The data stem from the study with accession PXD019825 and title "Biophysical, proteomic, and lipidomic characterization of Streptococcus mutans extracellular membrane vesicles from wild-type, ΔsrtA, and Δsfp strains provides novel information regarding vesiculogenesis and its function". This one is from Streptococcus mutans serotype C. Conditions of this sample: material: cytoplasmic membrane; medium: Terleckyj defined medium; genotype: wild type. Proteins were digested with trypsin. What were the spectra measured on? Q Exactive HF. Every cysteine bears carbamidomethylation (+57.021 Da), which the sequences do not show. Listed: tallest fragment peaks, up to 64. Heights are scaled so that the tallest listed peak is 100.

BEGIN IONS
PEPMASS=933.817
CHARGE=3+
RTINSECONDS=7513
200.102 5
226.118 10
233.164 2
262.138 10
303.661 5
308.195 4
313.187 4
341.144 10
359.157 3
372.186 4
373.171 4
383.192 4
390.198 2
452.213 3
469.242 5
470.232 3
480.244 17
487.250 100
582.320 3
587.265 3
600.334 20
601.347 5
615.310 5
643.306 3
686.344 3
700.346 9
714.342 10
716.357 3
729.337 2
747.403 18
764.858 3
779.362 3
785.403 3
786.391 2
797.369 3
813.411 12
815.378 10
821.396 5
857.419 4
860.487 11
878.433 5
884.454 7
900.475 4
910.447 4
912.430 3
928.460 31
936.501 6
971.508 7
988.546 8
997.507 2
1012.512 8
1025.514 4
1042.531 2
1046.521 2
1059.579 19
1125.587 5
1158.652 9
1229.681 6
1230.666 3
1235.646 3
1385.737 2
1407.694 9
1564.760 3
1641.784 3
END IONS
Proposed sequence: AKEEEIDLPPLGDYAVAQLFLPQDK
Probability correct: 99%
Modified residues: none | Monoisotopic mass: 2798.4378 Da | Bonds covered: 17 of 24 | Stretches of unproven order: A1-E5, P10-L11, G12-D13, D24-K25
Marked peaks:
y4: 487.250
b8: 928.460
y5: 600.334
y9: 1059.579
y6: 747.403
PPLGD internal: 480.244
y7: 860.487
PQD internal: 341.144
y2: 262.138
PQ internal: 226.118
b7: 815.378
y10: 1158.652
b6: 700.346
b13: 1407.694
y8: 988.546
y8-NH3: 971.508
y17++: 936.501
y11: 1229.681
AQ internal: 200.102
b15++: 821.396
y4-H2O: 469.242
y3-NH3: 373.171
b8-H2O: 910.447
LPP internal: 308.195
AQL internal: 313.187
y3-H2O: 372.186
PLGD internal: 383.192
b9: 1025.514
PPLGDY internal: 643.306
b7-H2O: 797.369
b5: 587.265
b11: 1235.646
b15: 1641.784
y5-H2O: 582.320
y3: 390.198